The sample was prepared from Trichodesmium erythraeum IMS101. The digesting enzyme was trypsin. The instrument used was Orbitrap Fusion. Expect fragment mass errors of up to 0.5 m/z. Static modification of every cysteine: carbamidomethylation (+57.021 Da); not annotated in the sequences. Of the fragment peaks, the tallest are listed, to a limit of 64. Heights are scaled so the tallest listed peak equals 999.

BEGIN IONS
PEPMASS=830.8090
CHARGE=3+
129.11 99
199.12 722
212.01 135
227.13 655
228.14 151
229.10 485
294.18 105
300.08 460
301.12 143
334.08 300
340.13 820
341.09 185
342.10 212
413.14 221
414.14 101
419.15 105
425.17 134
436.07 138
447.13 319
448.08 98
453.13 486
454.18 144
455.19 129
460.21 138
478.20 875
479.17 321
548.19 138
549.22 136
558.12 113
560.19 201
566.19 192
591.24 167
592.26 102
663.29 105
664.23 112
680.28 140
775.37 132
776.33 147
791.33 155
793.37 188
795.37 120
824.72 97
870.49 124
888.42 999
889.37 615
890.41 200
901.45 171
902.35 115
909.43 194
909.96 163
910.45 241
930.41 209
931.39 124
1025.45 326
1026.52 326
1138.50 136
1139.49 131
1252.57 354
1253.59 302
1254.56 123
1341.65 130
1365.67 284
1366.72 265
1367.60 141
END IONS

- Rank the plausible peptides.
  {"ILIDAFPNQIINIHPSLLPSFK": "99%"}

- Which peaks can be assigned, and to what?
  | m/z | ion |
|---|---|
| 199.12 | a2 |
| 227.13 | b2 |
| 294.18 | y2 |
| 340.13 | b3 |
| 460.21 | y4-H2O |
| 478.20 | y4 |
| 479.17 | y4 13C |
| 591.24 | y5 |
| 791.33 | y7 |
| 824.72 | precursor-H2O+++ |
| 870.49 | y8-H2O |
| 888.42 | y8 |
| 889.37 | y8 13C |
| 909.43 | y16++ |
| 1025.45 | y9 |
| 1138.50 | y10 |
| 1252.57 | y11 |
| 1253.59 | y11 13C |
| 1365.67 | y12 |
| 1366.72 | y12 13C |

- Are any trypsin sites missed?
  The peptide contains none.

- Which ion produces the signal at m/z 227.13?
  m/z 227.13 represents b2, namely the first 2 residues (IL), charge 1+.

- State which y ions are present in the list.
  y2, y4, y5, y7, y8, y9, y10, y11, y12 and y16.